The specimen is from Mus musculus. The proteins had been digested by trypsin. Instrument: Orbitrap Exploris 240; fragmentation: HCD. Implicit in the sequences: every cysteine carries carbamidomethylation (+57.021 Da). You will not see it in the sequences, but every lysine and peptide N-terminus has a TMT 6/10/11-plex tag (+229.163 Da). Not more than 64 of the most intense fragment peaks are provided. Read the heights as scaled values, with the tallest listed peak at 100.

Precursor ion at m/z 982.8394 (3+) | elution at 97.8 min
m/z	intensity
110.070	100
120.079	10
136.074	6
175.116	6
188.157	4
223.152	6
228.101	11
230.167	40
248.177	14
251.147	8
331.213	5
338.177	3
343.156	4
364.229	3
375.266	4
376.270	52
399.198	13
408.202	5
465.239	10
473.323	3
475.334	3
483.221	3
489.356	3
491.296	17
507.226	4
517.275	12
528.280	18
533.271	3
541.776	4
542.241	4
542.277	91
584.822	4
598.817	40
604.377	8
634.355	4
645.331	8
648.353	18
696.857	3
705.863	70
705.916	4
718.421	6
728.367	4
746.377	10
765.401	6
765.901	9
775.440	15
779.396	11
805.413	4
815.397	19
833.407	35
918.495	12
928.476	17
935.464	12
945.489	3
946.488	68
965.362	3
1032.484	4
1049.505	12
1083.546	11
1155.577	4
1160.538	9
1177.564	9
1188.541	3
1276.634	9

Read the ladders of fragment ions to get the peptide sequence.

Given a precursor m/z of 982.8394 and a charge of 3+, the neutral mass equals 2945.496 Da.

y series, read from the C-terminus, beginning at water plus a proton (19.018):
y1 376.270: +357.252 = K(+229.16)
y2 491.296: +115.026 = D
y3 604.377: +113.081 = L/I
y4 718.421: +114.044 = N
y5 775.440: +57.019 = G
y6 935.464: +160.024 = C(+57.02)
y7 1049.505: +114.041 = N
y8 1177.564: +128.059 = Q
y9 1276.634: +99.070 = V
Interval from the last y ion to the full peptide (MH+): 1669.87 = a gap (residues unknown)

b ladder as read from the N-terminus, with a proton (1.007) as the base:
b1 331.213: +330.206 = T with the terminal +229.16
b? 517.275: +186.062 = a gap, perhaps W, or A + D, or E + G
b? 645.331: +128.056 = Q
b? 746.377: +101.046 = T
b? 833.407: +87.030 = S
b? 946.488: +113.081 = L/I
b? 1083.546: +137.058 = H

b 1083.546 plus y 1276.634 differs from the neutral mass plus two protons by 587.33 = a gap (residues unknown)

Result: T[gap 186.062]QTSLH[gap 587.33]VQNCGNLDK, incomplete where a mass is shown. Leu and Ile weigh the same, so both are written L.

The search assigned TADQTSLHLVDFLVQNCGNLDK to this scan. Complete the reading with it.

The gap of 186.062 is AD, calculated 186.064.
The gap of 587.33 is LVDFL, calculated 587.332.
Its calculated mass is 2945.532 Da, and the precursor gives 2945.496.

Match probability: 0.99
Annotation: 110.070 imm. H; 542.277 b8^2; 705.863 b11^2; 946.488 b7; 376.270 y1; 230.167 cleaved tag; 598.817 b9^2; 833.407 b6; 815.397 b6-H2O; 648.353 b10^2; 491.296 y2; 928.476 b7-H2O; 775.440 y5; 1049.505 y7; 517.275 b3; 918.495 a7; 935.464 y6; 779.396 b12^2; 1083.546 b8; 746.377 b5; 120.079 imm. F; 465.239 internal HLVD; 1177.564 y8; 1276.634 y9; 1160.538 y8-NH3; 645.331 b4; 251.147 internal LH; 604.377 y3; 223.152 internal LH-CO; 718.421 y4; 331.213 b1; 728.367 b5-H2O; 805.413 a6; 343.156 internal NLD; 1032.484 y7-NH3; 338.177 internal SLH; 696.857 b11-H2O^2; 364.229 internal LHL; 533.271 b8-H2O^2